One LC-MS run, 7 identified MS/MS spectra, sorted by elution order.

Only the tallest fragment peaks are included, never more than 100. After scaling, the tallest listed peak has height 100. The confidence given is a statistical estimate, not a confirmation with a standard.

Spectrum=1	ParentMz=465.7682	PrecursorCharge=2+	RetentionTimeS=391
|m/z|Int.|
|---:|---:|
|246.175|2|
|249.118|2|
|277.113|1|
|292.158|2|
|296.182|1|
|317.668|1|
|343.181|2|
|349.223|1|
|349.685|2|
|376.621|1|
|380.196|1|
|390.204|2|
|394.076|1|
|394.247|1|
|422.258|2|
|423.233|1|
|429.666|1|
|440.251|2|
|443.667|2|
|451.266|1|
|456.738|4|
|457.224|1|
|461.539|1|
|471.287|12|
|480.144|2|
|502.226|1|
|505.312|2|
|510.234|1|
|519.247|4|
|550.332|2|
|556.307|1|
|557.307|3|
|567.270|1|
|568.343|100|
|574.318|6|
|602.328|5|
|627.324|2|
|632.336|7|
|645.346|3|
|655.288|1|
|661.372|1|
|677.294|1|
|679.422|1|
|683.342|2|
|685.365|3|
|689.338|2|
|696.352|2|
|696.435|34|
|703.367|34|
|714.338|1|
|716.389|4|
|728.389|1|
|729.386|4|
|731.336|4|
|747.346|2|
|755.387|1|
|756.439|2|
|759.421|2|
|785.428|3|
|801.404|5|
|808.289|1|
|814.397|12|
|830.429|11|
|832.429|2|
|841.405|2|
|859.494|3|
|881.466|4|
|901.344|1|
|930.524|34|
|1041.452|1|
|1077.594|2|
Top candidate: AYKPPQVK
Chance of being right: 0.99
PTMs: none
Elemental formula: C44H71N11O11
Matched intensity: 43%
Cleavages seen: 6 of 7
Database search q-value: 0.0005
Organism: Periconia digitata
Precursor neutral mass: 929.522 Da
Ions assigned:
| m/z | ion |
|---|---|
| 246.18 | y2 |
| 343.18 | b6 2+ |
| 451.27 | internal-KPPQ |
| 471.29 | y4 |
| 557.31 | b5 |
| 568.34 | y5 |
| 679.42 | y6-NH3 |
| 685.37 | b6 |
| 696.44 | y6 |
| 859.49 | y7 |
Looks chimeric with: VQALEQSR [z=2] - y3 390.20, y4 519.25, y5 632.34, y6 703.37

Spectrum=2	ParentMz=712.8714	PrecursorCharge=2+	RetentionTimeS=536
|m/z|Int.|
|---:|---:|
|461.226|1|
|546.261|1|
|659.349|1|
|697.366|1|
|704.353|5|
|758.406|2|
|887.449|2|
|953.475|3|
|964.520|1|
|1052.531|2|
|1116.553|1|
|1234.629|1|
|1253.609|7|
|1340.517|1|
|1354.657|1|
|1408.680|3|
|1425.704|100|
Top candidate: SSVVVQQHVQGEK
Chance of being right: 0.90
PTMs: none
Elemental formula: C60H101N19O21
Matched intensity: 9%
Cleavages seen: 4 of 12
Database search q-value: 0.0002
Organism: Periconia digitata
Precursor neutral mass: 1423.728 Da
Ions assigned:
| m/z | ion |
|---|---|
| 697.37 | y6 |
| 704.35 | parent-NH3 2+ |
| 953.48 | y8 |
| 964.52 | b9 |
| 1052.53 | y9 |

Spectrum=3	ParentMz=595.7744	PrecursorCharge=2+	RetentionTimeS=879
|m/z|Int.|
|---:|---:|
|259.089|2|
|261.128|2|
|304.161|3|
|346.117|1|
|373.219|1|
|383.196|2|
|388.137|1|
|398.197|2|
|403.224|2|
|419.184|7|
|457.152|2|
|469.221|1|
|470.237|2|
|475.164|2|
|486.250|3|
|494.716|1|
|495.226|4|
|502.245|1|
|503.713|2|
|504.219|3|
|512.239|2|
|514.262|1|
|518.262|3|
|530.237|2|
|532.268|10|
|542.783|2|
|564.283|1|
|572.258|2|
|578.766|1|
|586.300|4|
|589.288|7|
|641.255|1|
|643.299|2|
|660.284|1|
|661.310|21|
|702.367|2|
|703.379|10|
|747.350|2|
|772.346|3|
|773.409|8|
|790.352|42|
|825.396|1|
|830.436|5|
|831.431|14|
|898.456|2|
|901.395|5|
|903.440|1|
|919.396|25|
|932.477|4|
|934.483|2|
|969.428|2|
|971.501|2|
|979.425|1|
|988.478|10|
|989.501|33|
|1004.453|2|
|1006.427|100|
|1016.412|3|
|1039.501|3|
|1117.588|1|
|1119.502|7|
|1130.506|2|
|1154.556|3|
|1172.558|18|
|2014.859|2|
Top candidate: ALSEEEIDER
Chance of being right: 0.99
PTMs: none
Elemental formula: C48H79N13O22
Matched intensity: 57%
Cleavages seen: 8 of 9
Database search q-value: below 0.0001
Organism: Periconia digitata
Precursor neutral mass: 1189.534 Da
Ions assigned:
| m/z | ion |
|---|---|
| 259.09 | internal-EE |
| 304.16 | y2 |
| 383.20 | b4-H2O |
| 419.18 | y3 |
| 475.16 | internal-SEEE |
| 494.72 | y8-H2O 2+ |
| 502.25 | a5 |
| 503.71 | y8 2+ |
| 512.24 | b5-H2O |
| 514.26 | y4-H2O |
| 530.24 | b5 |
| 532.27 | y4 |
| 643.30 | y5-H2O |
| 661.31 | y5 |
| 772.35 | y6-H2O |
| 790.35 | y6 |
| 901.40 | y7-H2O |
| 919.40 | y7 |
| 1006.43 | y8 |
| 1119.50 | y9 |

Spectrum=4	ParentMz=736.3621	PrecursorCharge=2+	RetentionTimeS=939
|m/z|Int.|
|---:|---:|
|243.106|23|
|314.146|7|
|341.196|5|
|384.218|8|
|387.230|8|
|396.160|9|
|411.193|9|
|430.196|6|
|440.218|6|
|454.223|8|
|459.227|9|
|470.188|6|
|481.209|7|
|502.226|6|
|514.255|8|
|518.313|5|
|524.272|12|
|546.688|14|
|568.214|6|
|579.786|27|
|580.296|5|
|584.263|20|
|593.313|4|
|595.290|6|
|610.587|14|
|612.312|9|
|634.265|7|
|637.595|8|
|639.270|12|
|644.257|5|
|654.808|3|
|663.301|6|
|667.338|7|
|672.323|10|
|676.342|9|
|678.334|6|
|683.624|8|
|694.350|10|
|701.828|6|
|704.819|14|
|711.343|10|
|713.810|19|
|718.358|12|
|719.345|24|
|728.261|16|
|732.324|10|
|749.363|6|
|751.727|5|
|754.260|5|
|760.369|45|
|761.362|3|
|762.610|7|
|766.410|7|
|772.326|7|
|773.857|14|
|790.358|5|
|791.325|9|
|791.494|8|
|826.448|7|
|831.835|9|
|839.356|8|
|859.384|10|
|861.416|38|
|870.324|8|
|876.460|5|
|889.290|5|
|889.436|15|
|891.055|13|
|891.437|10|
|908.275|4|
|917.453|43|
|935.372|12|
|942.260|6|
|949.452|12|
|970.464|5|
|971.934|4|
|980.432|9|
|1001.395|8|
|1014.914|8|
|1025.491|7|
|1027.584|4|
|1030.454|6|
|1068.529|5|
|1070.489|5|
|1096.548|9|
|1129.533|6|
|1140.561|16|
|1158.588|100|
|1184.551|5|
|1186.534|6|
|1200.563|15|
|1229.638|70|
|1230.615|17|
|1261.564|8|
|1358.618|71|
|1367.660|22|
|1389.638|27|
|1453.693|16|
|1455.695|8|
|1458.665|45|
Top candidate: NQAPISTPYNNPR
Chance of being right: 0.99
PTMs: none
Elemental formula: C63H98N20O21
Matched intensity: 27%
Cleavages seen: 6 of 12
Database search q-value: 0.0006
Organism: Periconia digitata
Precursor neutral mass: 1470.710 Da
Ions assigned:
| m/z | ion |
|---|---|
| 243.11 | b2 |
| 314.15 | b3 |
| 411.19 | b4 |
| 593.31 | b6-H2O |
| 694.35 | b7-H2O |
| 760.37 | y6 |
| 861.42 | y7 |
| 1068.53 | b10-H2O |
| 1140.56 | y10-H2O |
| 1158.59 | y10 |
| 1200.56 | b11 |
| 1229.64 | y11 |

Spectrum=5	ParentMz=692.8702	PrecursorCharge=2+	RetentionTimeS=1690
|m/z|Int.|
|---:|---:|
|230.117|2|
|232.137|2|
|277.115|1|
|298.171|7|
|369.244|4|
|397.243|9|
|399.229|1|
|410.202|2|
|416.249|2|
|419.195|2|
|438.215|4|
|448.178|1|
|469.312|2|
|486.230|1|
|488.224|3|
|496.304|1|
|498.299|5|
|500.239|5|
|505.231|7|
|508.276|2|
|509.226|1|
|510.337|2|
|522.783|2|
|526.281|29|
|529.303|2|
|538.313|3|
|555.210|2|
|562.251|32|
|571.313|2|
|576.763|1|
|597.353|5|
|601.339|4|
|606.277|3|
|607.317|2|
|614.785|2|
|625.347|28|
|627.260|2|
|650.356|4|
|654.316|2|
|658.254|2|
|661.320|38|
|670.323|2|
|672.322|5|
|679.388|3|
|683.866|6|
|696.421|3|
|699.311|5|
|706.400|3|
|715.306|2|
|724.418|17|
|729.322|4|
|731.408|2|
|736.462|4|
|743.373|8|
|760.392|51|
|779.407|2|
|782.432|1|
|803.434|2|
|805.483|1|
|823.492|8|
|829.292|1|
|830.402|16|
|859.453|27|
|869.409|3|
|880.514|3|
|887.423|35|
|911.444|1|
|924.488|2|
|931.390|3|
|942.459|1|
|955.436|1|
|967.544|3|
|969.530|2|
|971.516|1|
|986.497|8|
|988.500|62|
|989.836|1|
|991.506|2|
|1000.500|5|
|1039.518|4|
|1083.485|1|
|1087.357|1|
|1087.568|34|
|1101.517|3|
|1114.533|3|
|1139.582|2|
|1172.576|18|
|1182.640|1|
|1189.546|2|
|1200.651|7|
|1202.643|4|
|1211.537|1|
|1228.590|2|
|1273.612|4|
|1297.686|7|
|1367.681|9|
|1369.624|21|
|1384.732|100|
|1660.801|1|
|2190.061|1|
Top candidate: SPIVEVVVGSGDAR
Chance of being right: 0.99
PTMs: none
Elemental formula: C59H101N17O21
Matched intensity: 66%
Cleavages seen: 11 of 13
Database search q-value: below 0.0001
Organism: Periconia digitata
Precursor neutral mass: 1383.726 Da
Ions assigned:
| m/z | ion |
|---|---|
| 298.17 | b3 |
| 369.24 | a4 |
| 397.24 | b4 |
| 486.23 | y10-NH3 2+ |
| 505.23 | y5 |
| 508.28 | b5-H2O |
| 526.28 | b5 |
| 562.25 | y6 |
| 597.35 | a6 |
| 625.35 | b6 |
| 661.32 | y7 |
| 683.87 | parent-H2O 2+ |
| 696.42 | a7 |
| 706.40 | b7-H2O |
| 724.42 | b7 |
| 743.37 | y8-NH3 |
| 760.39 | y8 |
| 805.48 | b8-H2O |
| 823.49 | b8 |
| 859.45 | y9 |
| 880.51 | b9 |
| 967.54 | b10 |
| 988.50 | y10 |
| 1087.57 | y11 |
| 1139.58 | b12 |
| 1182.64 | y12-H2O |
| 1200.65 | y12 |
| 1297.69 | y13 |
| 1384.73 | parent |

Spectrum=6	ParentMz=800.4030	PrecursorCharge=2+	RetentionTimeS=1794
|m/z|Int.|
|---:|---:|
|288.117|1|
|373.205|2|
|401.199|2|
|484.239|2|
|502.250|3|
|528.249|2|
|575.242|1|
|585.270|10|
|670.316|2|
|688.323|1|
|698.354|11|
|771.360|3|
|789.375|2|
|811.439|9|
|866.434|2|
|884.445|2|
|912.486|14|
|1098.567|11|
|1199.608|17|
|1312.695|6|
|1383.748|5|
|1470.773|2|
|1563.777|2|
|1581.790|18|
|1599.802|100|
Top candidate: ESAITWTILGHSER
Chance of being right: 0.99
PTMs: none
Elemental formula: C70H110N20O23
Matched intensity: 90%
Cleavages seen: 10 of 13
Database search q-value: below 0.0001
Organism: Periconia digitata
Precursor neutral mass: 1598.791 Da
Ions assigned:
| m/z | ion |
|---|---|
| 288.12 | b3 |
| 373.21 | a4 |
| 401.20 | b4 |
| 484.24 | b5-H2O |
| 502.25 | b5 |
| 528.25 | y4 |
| 585.27 | y5 |
| 670.32 | b6-H2O |
| 688.32 | b6 |
| 698.35 | y6 |
| 771.36 | b7-H2O |
| 789.38 | b7 |
| 811.44 | y7 |
| 884.45 | b8-H2O |
| 912.49 | y8 |
| 1098.57 | y9 |
| 1199.61 | y10 |
| 1312.70 | y11 |
| 1383.75 | y12 |
| 1470.77 | y13 |
| 1599.80 | parent |

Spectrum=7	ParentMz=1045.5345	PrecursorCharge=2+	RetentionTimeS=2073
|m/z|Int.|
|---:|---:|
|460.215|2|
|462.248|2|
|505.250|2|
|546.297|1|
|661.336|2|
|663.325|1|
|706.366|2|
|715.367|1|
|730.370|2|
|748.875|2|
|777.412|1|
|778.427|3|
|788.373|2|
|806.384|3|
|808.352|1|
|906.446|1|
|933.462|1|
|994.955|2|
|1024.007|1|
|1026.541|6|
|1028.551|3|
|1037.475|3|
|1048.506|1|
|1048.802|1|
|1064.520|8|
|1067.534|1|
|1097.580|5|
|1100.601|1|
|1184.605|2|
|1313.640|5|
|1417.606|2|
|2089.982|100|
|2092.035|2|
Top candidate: TAALSSFVESAPPGELADVTK
Chance of being right: 0.90
PTMs: none
Elemental formula: C92H148N22O33
Matched intensity: 18%
Cleavages seen: 5 of 20
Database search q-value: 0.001
Organism: Periconia digitata
Precursor neutral mass: 2089.054 Da
Ions assigned:
| m/z | ion |
|---|---|
| 462.25 | y4 |
| 505.25 | y10-NH3 2+ |
| 777.41 | b8 |
| 906.45 | b9 |
| 1026.54 | y10 |
| 1064.52 | b11 |
| 1097.58 | y11 |
| 1184.61 | y12 |
| 1313.64 | y13 |

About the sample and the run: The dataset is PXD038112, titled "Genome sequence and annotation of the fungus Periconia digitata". The sample material stems from Periconia digitata. Experimental condition: strain: Y3 (CNCM I-4278); material: mycelium. The sample was digested using trypsin. The instrument was timsTOF Pro.